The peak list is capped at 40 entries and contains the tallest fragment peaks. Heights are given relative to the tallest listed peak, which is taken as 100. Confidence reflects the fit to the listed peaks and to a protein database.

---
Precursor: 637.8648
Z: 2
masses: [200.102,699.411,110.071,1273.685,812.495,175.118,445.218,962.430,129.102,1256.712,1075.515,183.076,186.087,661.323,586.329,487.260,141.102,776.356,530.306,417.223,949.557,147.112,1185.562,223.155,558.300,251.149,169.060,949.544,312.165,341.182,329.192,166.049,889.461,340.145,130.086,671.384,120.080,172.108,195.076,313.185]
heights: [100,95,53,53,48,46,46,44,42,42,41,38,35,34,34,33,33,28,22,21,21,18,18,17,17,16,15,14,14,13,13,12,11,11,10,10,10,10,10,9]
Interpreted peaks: 175.12 y1+ | 329.19 y3+ | 487.26 y5+ | 586.33 y6+ | 699.41 y7+ | 812.50 y8+ | 949.56 y9+ | 312.17 y3-NH3+ | 445.22 b4-H2O+ | 558.30 b5-H2O+ | 671.38 b6-H2O+ | 110.07 immonium H
Assignment: EPVHILVGTPGR
Match probability: 99%
Modified residues: none
Elemental formula: C57H95N17O16
Precursor error: +0.6 ppm
Share of listed intensity explained: 37%
Backbone bonds with an ion: 7 of 11
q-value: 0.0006
Protein: ATP-dependent RNA helicase DHH1 (DASC09_008860, A0AAV5QFQ7)
Protein positions: 147-158
Precursor neutral mass: 1273.715 Da

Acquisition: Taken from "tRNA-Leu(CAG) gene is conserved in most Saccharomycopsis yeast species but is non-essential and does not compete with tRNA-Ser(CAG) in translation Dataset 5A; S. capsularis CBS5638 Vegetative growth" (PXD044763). Sampled organism(s): Saccharomycopsis capsularis. The sample: strain: CBS5638; material: cells; time: 3 days (vegetative growth); medium: YPD agar. Proteolysis was carried out with trypsin. Instrument | Q Exactive. Where isotope peaks gave a fragment's charge, it was converted to its singly charged m/z.